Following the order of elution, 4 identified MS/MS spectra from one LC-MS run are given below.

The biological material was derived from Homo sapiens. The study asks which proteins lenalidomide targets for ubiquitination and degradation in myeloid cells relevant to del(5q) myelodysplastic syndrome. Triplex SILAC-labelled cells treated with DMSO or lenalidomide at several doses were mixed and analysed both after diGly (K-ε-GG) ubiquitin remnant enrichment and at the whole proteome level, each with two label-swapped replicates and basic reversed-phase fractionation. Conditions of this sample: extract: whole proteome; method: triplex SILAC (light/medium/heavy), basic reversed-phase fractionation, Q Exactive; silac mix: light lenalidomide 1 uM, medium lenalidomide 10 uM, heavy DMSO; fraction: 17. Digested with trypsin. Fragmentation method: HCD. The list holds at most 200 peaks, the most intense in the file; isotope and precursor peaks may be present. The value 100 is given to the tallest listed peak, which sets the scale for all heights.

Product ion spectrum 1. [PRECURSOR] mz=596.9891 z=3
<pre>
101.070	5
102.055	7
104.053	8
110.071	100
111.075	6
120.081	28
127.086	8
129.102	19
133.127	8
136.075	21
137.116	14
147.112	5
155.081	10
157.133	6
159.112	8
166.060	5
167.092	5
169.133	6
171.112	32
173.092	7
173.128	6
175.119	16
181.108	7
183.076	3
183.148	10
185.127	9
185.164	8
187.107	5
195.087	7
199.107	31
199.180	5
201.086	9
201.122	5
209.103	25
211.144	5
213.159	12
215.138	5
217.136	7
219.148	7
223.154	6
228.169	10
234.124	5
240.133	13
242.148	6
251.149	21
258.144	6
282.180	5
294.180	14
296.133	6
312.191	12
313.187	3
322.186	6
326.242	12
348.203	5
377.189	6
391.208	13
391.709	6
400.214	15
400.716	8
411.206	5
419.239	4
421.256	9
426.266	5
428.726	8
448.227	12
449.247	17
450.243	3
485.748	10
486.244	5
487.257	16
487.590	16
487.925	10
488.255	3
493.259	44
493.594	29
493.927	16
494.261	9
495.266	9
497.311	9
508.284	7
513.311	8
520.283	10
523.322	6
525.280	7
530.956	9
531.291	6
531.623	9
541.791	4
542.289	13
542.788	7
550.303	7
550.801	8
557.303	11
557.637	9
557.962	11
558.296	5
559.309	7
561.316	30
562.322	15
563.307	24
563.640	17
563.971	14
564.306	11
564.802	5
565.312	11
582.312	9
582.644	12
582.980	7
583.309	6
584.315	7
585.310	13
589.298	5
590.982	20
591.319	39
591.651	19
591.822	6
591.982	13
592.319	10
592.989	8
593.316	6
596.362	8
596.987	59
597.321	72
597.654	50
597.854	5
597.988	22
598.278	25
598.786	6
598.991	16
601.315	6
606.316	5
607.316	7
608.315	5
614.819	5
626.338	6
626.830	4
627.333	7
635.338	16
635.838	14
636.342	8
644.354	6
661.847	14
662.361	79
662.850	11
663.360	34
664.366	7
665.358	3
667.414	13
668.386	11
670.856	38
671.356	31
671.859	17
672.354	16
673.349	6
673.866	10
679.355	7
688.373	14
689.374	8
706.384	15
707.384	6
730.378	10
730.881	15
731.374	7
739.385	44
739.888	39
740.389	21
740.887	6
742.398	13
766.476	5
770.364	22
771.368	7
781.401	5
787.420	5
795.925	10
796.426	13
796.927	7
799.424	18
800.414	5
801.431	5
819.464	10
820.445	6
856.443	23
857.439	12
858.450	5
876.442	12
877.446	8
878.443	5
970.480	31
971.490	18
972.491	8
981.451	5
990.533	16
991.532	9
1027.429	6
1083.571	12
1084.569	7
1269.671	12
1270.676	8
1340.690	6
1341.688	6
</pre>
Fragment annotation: 175.119 -> y1, 448.227 -> y3, 561.316 -> y4, 662.361 -> y5, 799.424 -> y6, 400.214 -> y6++, 856.443 -> y7, 428.726 -> y7++, 970.480 -> y8, 485.748 -> y8++, 1083.571 -> y9, 542.289 -> y9++, 1269.671 -> y11, 635.338 -> y11++, 1340.690 -> y12, 670.856 -> y12++, 739.385 -> y13++, 493.259 -> y13+++, 795.925 -> y14++, 530.956 -> y14+++, 563.307 -> y15+++, 199.107 -> b2, 312.191 -> b3, 449.247 -> b4, 520.283 -> b5, 607.316 -> b6, 706.384 -> b7, 819.464 -> b8, 990.533 -> b10, 614.819 -> b12++, 644.354 -> y5-H2O, 781.401 -> y6-H2O, 391.208 -> y6-H2O++, 626.338 -> y11-H2O++, 626.830 -> y11-NH3++, 661.847 -> y12-H2O++, 730.378 -> y13-H2O++, 730.881 -> y13-NH3++, 787.420 -> y14-NH3++, 294.180 -> b3-H2O, 589.298 -> b6-H2O, 688.373 -> b7-H2O, 487.257 -> b10-NH3++, 606.316 -> b12-NH3++, 171.112 -> a2, 421.256 -> a4, 590.982 -> parent-H2O+++, 591.319 -> parent-NH3+++, 596.987 -> parent+++, 159.112 -> SV-CO internal, 167.092 -> GH-CO internal, 181.108 -> HA-CO internal, 183.148 -> PL-CO internal, 185.164 -> VI-CO internal, 187.107 -> SV internal, 195.087 -> GH internal, 209.103 -> HA internal, 211.144 -> PL internal, 213.159 -> VI internal, 215.138 -> TL internal, 223.154 -> LH-CO internal, 240.133 -> ASV-H2O internal, 251.149 -> LH internal, 258.144 -> ASV internal, 296.133 -> HAS internal, 322.186 -> LHA internal, 348.203 -> PLH internal, 419.239 -> PLHA internal, 488.255 -> TLC[Carbamidomethyl]L internal, 110.071 -> imm H, 111.075 -> imm H isotope, 391.709 -> y6-H2O++ isotope, 400.716 -> y6++ isotope, 493.594 -> y13+++ isotope, 493.927 -> y13+++ 2nd isotope, 494.261 -> y13+++ 3rd isotope, 531.291 -> y14+++ isotope, 531.623 -> y14+++ 2nd isotope, 542.788 -> y9++ isotope, 562.322 -> y4 isotope, 563.640 -> y15+++ isotope, 563.971 -> y15+++ 2nd isotope, 564.306 -> y15+++ 3rd isotope, 591.651 -> parent-NH3+++ isotope, 591.982 -> parent-NH3+++ 2nd isotope, 592.319 -> parent-NH3+++ 3rd isotope, 597.321 -> parent+++ isotope, 597.654 -> parent+++ 2nd isotope, 597.988 -> parent+++ 3rd isotope, 608.315 -> b6 isotope, 627.333 -> y11-NH3++ isotope, 635.838 -> y11++ isotope, 636.342 -> y11++ 2nd isotope, 663.360 -> y5 isotope, 664.366 -> y5 2nd isotope, 671.356 -> y12++ isotope, 671.859 -> y12++ 2nd isotope, 689.374 -> b7-H2O isotope, 707.384 -> b7 isotope, 739.888 -> y13++ isotope, 740.389 -> y13++ 2nd isotope, 740.887 -> y13++ 3rd isotope, 796.426 -> y14++ isotope, 796.927 -> y14++ 2nd isotope, 971.490 -> y8 isotope, 972.491 -> y8 2nd isotope, 991.532 -> b10 isotope, 1084.569 -> y9 isotope, 1270.676 -> y11 isotope, 1341.688 -> y12 isotope
Leading candidate: TPLHASVINGHTLC[Carbamidomethyl]LR (prob. 99%)
Precursor mass error: -0.6 ppm; Intensity explained: 70%; Backbone bonds with an ion: 14 of 15

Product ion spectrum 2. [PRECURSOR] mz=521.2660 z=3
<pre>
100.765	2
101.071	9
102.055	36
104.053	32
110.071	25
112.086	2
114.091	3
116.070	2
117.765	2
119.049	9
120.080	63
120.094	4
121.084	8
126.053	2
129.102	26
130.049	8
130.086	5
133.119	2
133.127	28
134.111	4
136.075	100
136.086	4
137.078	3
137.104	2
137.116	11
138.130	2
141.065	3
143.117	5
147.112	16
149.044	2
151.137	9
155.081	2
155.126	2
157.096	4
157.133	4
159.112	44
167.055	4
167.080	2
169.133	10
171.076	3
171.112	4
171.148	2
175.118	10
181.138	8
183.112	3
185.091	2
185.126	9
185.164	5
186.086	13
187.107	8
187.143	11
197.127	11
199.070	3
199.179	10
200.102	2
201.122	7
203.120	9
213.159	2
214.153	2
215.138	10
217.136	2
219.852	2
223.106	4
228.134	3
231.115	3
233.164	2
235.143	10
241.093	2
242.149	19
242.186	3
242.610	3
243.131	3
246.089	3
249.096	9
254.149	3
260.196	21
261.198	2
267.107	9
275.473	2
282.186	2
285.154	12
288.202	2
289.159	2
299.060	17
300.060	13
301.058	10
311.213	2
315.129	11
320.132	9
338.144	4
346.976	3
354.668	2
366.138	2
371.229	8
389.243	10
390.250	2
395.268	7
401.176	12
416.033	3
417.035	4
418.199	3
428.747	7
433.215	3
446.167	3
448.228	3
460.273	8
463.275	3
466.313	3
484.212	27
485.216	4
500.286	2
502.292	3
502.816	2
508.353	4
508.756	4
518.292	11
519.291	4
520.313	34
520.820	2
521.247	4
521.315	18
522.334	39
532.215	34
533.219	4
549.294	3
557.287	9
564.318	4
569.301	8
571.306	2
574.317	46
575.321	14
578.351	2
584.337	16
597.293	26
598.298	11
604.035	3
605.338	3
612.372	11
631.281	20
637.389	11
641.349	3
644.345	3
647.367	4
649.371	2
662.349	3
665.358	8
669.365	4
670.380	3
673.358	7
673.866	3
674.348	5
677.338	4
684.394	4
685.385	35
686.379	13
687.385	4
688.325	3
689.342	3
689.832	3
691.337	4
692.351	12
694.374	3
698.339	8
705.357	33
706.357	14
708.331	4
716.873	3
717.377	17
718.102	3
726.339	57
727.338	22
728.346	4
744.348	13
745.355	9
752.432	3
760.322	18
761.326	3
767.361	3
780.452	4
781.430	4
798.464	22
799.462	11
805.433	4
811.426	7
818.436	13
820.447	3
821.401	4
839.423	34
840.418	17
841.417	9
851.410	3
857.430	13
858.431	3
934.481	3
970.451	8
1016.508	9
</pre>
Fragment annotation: 147.112 -> y1, 260.196 -> y2, 460.273 -> y4, 574.317 -> y5, 705.357 -> y6, 818.436 -> y7, 673.358 -> y11++, 716.873 -> y12++, 744.348 -> b6, 857.430 -> b7, 129.102 -> y1-H2O, 130.086 -> y1-NH3, 242.186 -> y2-H2O, 371.229 -> y3-H2O, 557.287 -> y5-NH3, 688.325 -> y6-NH3, 199.070 -> b2-H2O, 484.212 -> b4-H2O, 242.610 -> b4-H2O++, 597.293 -> b5-H2O, 726.339 -> b6-H2O, 839.423 -> b7-H2O, 102.055 -> a1, 315.129 -> NAE internal, 446.167 -> MNAE internal, 104.053 -> imm M, 112.086 -> imm R-NH3, 261.198 -> y2 isotope, 485.216 -> b4-H2O isotope, 575.321 -> y5 isotope, 598.298 -> b5-H2O isotope, 706.357 -> y6 isotope, 727.338 -> b6-H2O isotope, 728.346 -> b6-H2O 2nd isotope, 745.355 -> b6 isotope, 840.418 -> b7-H2O isotope, 841.417 -> b7-H2O 2nd isotope, 858.431 -> b7 isotope
Leading candidate: ESERLELMNAELK (prob. 99%)
Precursor mass error: -3.6 ppm; Intensity explained: 31%; Backbone bonds with an ion: 8 of 12

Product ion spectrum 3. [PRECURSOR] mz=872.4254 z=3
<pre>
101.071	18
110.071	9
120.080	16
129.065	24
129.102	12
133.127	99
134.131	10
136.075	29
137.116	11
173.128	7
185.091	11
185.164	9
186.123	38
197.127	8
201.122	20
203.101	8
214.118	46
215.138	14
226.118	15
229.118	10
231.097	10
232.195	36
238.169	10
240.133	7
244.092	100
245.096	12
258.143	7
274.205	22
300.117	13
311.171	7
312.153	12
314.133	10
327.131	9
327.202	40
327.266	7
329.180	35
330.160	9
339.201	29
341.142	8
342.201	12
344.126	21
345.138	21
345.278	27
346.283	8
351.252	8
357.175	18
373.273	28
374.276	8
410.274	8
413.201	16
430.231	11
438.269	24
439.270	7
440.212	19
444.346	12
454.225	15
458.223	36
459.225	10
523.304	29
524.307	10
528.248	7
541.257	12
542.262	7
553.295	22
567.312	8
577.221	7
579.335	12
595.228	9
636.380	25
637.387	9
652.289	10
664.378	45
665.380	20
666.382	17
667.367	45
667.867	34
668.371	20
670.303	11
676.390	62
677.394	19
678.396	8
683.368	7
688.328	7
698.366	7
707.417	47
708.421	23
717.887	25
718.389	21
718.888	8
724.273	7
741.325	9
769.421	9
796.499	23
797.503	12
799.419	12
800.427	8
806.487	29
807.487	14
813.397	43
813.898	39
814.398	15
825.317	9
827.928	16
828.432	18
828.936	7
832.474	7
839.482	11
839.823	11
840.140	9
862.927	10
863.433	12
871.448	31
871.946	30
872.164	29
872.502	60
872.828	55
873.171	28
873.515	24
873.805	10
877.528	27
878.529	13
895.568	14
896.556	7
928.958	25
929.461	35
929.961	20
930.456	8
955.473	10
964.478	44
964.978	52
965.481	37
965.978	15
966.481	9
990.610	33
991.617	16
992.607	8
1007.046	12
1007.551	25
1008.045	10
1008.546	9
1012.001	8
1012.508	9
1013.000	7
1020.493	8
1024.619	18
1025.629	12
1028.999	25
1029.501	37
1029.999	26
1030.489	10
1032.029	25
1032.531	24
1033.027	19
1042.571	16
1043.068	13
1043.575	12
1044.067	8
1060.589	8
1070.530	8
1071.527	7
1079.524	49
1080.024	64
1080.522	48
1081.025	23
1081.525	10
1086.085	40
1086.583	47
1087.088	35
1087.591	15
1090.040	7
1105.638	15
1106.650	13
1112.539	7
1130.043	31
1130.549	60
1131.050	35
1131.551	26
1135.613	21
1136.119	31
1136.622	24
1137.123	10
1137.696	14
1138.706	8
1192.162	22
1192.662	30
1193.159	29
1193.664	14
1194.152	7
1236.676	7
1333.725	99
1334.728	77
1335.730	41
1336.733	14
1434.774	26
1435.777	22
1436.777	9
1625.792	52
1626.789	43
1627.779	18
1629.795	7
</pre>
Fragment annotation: 636.380 -> y5, 707.417 -> y6, 806.487 -> y7, 877.528 -> y8, 990.610 -> y9, 1105.638 -> y10, 1236.676 -> y11, 1333.725 -> y12, 667.367 -> y12++, 1434.774 -> y13, 717.887 -> y13++, 799.419 -> y14++, 827.928 -> y15++, 928.958 -> y17++, 964.478 -> y18++, 1028.999 -> y19++, 1079.524 -> y20++, 1130.043 -> y21++, 129.065 -> b2, 244.092 -> b3, 357.175 -> b4, 458.223 -> b5, 129.102 -> y1-H2O, 862.927 -> y16-NH3++, 955.473 -> y18-H2O++, 1020.493 -> y19-NH3++, 1070.530 -> y20-H2O++, 440.212 -> b5-H2O, 541.257 -> b6-H2O, 670.303 -> b7-H2O, 101.071 -> a2, 329.180 -> a4, 430.231 -> a5, 344.126 -> PMD internal, 528.248 -> PMDLA internal, 136.075 -> imm Y, 245.096 -> b3 isotope, 459.225 -> b5 isotope, 542.262 -> b6-H2O isotope, 637.387 -> y5 isotope, 667.867 -> y12++ isotope, 668.371 -> y12++ 2nd isotope, 708.421 -> y6 isotope, 718.389 -> y13++ isotope, 718.888 -> y13++ 2nd isotope, 807.487 -> y7 isotope, 828.432 -> y15++ isotope, 828.936 -> y15++ 2nd isotope, 863.433 -> y16-NH3++ isotope, 878.529 -> y8 isotope, 929.461 -> y17++ isotope, 929.961 -> y17++ 2nd isotope, 930.456 -> y17++ 3rd isotope, 964.978 -> y18++ isotope, 965.481 -> y18++ 2nd isotope, 965.978 -> y18++ 3rd isotope, 991.617 -> y9 isotope, 1029.501 -> y19++ isotope, 1029.999 -> y19++ 2nd isotope, 1080.024 -> y20++ isotope, 1080.522 -> y20++ 2nd isotope, 1081.025 -> y20++ 3rd isotope, 1106.650 -> y10 isotope, 1130.549 -> y21++ isotope, 1131.050 -> y21++ 2nd isotope, 1131.551 -> y21++ 3rd isotope, 1334.728 -> y12 isotope, 1335.730 -> y12 2nd isotope, 1336.733 -> y12 3rd isotope, 1435.777 -> y13 isotope, 1436.777 -> y13 2nd isotope
Leading candidate: GADLTTEADSGYTPMDLAVALGYRK (prob. 99%)
Precursor mass error: -1.6 ppm; Intensity explained: 44%; Backbone bonds with an ion: 18 of 24

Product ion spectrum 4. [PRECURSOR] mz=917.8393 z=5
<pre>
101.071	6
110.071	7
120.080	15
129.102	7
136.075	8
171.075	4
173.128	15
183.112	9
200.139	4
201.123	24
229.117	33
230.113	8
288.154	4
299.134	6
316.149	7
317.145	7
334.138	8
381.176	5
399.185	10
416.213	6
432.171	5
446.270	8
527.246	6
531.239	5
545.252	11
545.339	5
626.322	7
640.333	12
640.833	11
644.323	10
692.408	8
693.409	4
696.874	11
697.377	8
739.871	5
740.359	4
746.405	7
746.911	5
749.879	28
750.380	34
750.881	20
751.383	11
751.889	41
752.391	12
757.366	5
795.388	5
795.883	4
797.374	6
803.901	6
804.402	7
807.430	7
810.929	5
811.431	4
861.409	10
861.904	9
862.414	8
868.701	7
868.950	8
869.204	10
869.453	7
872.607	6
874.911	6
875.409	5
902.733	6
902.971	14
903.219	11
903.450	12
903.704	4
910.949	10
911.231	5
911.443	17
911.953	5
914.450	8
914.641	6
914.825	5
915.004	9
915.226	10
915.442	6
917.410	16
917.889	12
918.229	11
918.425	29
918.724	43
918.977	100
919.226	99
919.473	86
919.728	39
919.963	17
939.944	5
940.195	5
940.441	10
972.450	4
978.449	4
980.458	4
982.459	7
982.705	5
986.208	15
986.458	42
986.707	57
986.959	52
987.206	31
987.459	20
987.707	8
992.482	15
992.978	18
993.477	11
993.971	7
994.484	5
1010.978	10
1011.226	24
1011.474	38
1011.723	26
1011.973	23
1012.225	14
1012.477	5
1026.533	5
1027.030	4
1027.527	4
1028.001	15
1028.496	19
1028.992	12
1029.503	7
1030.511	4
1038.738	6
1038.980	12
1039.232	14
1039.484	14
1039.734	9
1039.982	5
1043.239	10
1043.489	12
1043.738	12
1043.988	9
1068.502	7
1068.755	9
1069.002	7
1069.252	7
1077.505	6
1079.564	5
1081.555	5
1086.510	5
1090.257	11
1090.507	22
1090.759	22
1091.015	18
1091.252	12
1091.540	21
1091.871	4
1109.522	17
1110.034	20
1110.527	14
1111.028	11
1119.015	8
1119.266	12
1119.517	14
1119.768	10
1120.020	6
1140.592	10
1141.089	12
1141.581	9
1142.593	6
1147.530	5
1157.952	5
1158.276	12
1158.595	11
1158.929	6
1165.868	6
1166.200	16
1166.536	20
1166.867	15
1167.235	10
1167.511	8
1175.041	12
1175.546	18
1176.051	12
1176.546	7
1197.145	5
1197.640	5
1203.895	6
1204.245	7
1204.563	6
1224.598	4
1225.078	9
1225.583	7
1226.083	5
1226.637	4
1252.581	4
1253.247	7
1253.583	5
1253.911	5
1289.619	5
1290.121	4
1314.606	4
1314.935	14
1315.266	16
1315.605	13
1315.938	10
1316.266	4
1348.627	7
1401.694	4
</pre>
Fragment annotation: 446.270 -> y4, 545.339 -> y5, 692.408 -> y6, 807.430 -> y7, 1079.564 -> y10, 1226.637 -> y11, 739.871 -> y13++, 803.901 -> y14++, 861.409 -> y15++, 910.949 -> y16++, 992.482 -> y17++, 1028.001 -> y18++, 1109.522 -> y19++, 1175.041 -> y20++, 1224.598 -> y21++, 940.441 -> y24+++, 1165.868 -> y30+++, 1252.581 -> y32+++, 1314.606 -> y34+++, 229.117 -> b2, 316.149 -> b3, 545.252 -> b5, 644.323 -> b6, 1119.015 -> b20++, 795.388 -> y14-NH3++, 399.185 -> b4-H2O, 527.246 -> b5-H2O, 626.322 -> b6-H2O, 874.911 -> b16-H2O++, 201.123 -> a2, 288.154 -> a3, 914.450 -> parent-NH3^5, 299.134 -> STQ-H2O internal, 317.145 -> STQ internal, 334.138 -> GEF internal, 416.213 -> STQV internal, 432.171 -> DSTQ internal, 101.071 -> imm Q, 110.071 -> imm H, 120.080 -> imm F, 136.075 -> imm Y, 693.409 -> y6 isotope, 804.402 -> y14++ isotope, 861.904 -> y15++ isotope, 875.409 -> b16-H2O++ isotope, 911.443 -> y16++ isotope, 992.978 -> y17++ isotope, 993.477 -> y17++ 2nd isotope, 993.971 -> y17++ 3rd isotope, 1028.496 -> y18++ isotope, 1028.992 -> y18++ 2nd isotope, 1029.503 -> y18++ 3rd isotope, 1119.517 -> b20++ isotope, 1120.020 -> b20++ 2nd isotope, 1166.200 -> y30+++ isotope, 1166.536 -> y30+++ 2nd isotope, 1166.867 -> y30+++ 3rd isotope, 1175.546 -> y20++ isotope, 1176.051 -> y20++ 2nd isotope, 1176.546 -> y20++ 3rd isotope, 1314.935 -> y34+++ isotope, 1315.266 -> y34+++ 2nd isotope, 1315.605 -> y34+++ 3rd isotope
Leading candidate: LDSTQVGEFLGDNDKFNKEVMYAYVDQHDFSGKDFVSALR (prob. 90%)
Precursor mass error: +1.3 ppm; Intensity explained: 26%; Backbone bonds with an ion: 22 of 39